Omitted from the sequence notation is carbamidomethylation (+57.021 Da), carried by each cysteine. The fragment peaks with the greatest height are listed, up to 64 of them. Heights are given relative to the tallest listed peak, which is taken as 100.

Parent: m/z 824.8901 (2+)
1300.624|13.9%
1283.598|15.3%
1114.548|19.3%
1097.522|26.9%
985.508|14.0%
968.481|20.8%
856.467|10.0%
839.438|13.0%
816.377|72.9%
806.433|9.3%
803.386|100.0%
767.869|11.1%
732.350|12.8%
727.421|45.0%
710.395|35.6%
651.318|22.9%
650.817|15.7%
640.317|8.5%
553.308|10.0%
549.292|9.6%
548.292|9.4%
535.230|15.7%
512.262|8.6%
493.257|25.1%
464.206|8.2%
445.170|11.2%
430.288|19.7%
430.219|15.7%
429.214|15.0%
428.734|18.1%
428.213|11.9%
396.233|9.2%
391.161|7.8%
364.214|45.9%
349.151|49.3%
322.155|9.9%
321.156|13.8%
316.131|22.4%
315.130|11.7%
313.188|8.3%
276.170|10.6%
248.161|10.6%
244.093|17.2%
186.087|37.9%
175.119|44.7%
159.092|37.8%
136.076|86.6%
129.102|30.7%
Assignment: [Carbamyl]-AAYWEEEPAEVRR
Confidence in the match: 99%
Precursor error: +0.9 ppm
Share of listed intensity explained: 72%
Backbone bonds with an ion: 9 of 12
From protein: SEC23-interacting protein (SEC23IP, Q9Y6Y8)
Species: Homo sapiens
Measured neutral mass: 1647.766 Da
Order not fixed by the main ion series: P8-E10, V11-R12
What each peak is:
136.076,imm(Y)
159.092,imm(W)
175.119,y1+
186.087,b2+
316.131,internal-WE
321.156,a3+
349.151,b3+
364.214,y6++
428.734,y7++
430.288,y3+
445.170,internal-WEE
493.257,y8++
535.230,b4+
553.308,internal-PAEVR
650.817,y10++
651.318,y10++ M+1
710.395,y6-NH3+
727.421,y6+
732.350,y11++
767.869,y12++
816.377,precursor-NH3++
839.438,y7-NH3+
856.467,y7+
968.481,y8-NH3+
985.508,y8+
1097.522,y9-NH3+
1114.548,y9+
1283.598,y10-NH3+
1300.624,y10+

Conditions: The material is from Homo sapiens. The sample: clinical group: histologically normal; time: adult; material: monocytes; extract: basic reversed-phase peptide fractionation; method: basic reversed-phase fractionation, LTQ Orbitrap Elite; fraction: 14. Digested with trypsin. The fragments were produced by HCD.